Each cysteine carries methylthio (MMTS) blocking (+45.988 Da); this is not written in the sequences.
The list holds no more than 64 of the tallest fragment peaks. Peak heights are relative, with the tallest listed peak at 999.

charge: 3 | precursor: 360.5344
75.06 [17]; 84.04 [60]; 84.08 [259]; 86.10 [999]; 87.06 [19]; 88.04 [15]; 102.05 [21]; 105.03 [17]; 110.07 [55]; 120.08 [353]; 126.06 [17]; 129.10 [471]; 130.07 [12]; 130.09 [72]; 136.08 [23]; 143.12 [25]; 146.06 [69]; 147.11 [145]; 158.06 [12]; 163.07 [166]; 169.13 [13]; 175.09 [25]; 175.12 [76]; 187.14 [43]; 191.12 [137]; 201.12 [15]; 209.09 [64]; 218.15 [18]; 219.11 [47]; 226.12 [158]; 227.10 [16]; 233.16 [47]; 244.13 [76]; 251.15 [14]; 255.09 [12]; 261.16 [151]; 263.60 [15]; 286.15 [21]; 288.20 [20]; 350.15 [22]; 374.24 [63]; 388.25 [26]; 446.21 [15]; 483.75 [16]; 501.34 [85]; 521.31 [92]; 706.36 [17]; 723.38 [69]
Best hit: IDKW(+15.99)FLNK
Chance of being right: 0.90
Modified residues: oxidation on W4
Calculated monoisotopic mass: 1078.5811 Da
Intensity explained: 68%
Bond coverage: 6 of 7
Residues whose order the peaks leave open: D2-K3
Peaks accounted for: 147.11 y(1), 261.16 y(2), 374.24 y(3), 521.31 y(4), 723.38 y(5), 483.75 y(7)²⁺, 706.36 b(5), 129.10 y(1)-H2O, 130.09 y(1)-NH3, 244.13 y(2)-NH3, 201.12 a(2), 350.15 W(+15.99)F internal, 446.21 DKW(+15.99) internal, 84.08 immonium K-NH3, 86.10 immonium L/I, 87.06 immonium N, 88.04 immonium D, 120.08 immonium F

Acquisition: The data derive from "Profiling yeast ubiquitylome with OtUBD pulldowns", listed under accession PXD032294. Sampled organism(s): Saccharomyces cerevisiae. Sample conditions: material: whole cell lysate, affinity pulldown eluate; medium: YPD; time: mid-exponential phase. enzyme=trypsin. Instrument of acquisition: Q Exactive.